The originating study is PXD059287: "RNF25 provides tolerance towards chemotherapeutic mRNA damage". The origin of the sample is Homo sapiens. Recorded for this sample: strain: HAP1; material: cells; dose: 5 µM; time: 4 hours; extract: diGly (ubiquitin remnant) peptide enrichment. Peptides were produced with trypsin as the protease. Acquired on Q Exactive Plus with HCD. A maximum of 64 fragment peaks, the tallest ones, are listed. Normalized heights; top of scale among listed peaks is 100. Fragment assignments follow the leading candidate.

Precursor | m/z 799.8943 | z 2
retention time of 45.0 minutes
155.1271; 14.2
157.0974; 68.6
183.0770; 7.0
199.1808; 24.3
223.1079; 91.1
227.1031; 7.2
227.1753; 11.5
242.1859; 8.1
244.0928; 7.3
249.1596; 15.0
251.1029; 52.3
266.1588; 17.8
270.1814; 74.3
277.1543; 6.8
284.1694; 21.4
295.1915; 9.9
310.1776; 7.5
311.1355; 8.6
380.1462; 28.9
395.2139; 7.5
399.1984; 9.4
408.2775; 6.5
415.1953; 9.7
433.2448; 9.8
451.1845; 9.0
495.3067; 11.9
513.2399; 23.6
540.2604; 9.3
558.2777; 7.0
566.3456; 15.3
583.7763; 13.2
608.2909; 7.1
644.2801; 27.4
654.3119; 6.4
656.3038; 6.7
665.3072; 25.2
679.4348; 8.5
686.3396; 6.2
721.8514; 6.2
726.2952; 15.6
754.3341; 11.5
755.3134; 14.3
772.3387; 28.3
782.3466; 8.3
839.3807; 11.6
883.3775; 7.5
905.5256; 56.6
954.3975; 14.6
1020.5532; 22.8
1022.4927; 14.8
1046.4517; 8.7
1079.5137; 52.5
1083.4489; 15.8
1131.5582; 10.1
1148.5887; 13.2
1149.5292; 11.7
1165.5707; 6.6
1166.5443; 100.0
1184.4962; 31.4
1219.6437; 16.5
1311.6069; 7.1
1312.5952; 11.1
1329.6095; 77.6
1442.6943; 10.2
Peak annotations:
- 295.1915: y3 +SGK[+4.0251]
- 408.2775: y4 +L
- 495.3067: y5 +S
- 566.3456: y6 +A
- 679.4348: y7 +I
- 905.5256: y9 +PE
- 1020.5532: y10 +D
- 1219.6437: y12 +AQ
- 251.1029: b2 +SY
- 380.1462: b3 +E
- 451.1845: b4 +A
- 223.1079: a2
Candidate: SYEAQDPEIASLSGK[+4.0251]
Probability: 99%
Other possibilities: none
Mods: a SILAC label on K15
Formula: C68H103[2H]4N17O27
Precursor mass error: -2.1 ppm
Explained intensity: 26%
Backbone bonds with an ion: 10 of 14
Source protein: Protein C10 (C12orf57, Q99622)
Location: 87-101
Precursor neutral mass: 1597.774 Da